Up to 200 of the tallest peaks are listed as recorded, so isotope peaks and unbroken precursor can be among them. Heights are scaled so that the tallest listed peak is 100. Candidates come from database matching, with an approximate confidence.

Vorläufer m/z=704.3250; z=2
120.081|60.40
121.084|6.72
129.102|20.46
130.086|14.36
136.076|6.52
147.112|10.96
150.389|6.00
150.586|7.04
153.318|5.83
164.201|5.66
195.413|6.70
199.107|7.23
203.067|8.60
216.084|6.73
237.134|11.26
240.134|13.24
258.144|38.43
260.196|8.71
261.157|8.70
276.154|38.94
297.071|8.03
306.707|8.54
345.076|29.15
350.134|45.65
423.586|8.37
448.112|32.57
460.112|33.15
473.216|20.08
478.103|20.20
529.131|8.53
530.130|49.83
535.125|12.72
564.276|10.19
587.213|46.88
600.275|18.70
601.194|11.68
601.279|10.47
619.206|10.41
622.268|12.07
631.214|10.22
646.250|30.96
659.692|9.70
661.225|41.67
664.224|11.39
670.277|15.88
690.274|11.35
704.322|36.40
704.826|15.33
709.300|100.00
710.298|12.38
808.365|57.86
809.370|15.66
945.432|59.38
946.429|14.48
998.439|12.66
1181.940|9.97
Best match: SDFLHVSSGSDEK (prob. 99%)
Molecular formula: C59H90N16O24; Precursor mass error: +2.9 ppm; Backbone bonds with an ion: 8 of 12; Order not fixed by the main ion series: S1-D2, S8-D11
Fragment matches: 709.30 y7, 120.08 immonium F, 945.43 y9, 808.37 y8, 350.13 b3, 276.15 y2, 258.14 y2-H2O, 704.32 prec++, 129.10 y1-H2O, 473.22 y9++, 600.28 b5, 809.37 y8 iso1, 704.83 prec++ iso1, 946.43 y9 iso1, 130.09 y1-NH3, 710.30 y7 iso1, 622.27 y6, 237.13 int(HV), 147.11 y1, 601.28 b5 iso1, 261.16 int(FL), 203.07 b2, 121.08 immonium F iso1

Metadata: The sample was obtained from Saccharomyces cerevisiae. Digestion of the proteins employed trypsin. Data were collected with HCD fragmentation on Q Exactive.